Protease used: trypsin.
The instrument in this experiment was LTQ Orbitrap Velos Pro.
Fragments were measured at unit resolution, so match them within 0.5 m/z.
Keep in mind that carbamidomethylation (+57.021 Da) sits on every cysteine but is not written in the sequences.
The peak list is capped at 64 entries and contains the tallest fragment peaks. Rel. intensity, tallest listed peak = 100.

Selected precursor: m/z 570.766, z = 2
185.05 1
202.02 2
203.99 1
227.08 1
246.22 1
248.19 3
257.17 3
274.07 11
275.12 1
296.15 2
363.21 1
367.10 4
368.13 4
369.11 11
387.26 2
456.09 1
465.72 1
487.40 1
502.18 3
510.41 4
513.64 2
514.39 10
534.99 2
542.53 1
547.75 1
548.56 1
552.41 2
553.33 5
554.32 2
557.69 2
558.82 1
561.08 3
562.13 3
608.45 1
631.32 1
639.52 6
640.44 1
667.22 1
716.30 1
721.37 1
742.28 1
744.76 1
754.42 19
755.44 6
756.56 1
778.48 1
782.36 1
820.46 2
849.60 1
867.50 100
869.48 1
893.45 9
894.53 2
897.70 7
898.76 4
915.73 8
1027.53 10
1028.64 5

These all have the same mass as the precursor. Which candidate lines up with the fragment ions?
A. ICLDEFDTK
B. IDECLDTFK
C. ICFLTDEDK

ICLDEFDTK (A).

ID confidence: 99%
Identified fragments:
* 248.19 = y2
* 257.17 = b2-NH3
* 274.07 = b2
* 387.26 = b3
* 502.18 = b4
* 510.41 = y4
* 514.39 = y8 2+
* 639.52 = y5
* 640.44 = y5 iso1
* 754.42 = y6
* 755.44 = y6 iso1
* 867.50 = y7
* 893.45 = b7
* 894.53 = b7 iso1
* 1027.53 = y8
* 1028.64 = y8 iso1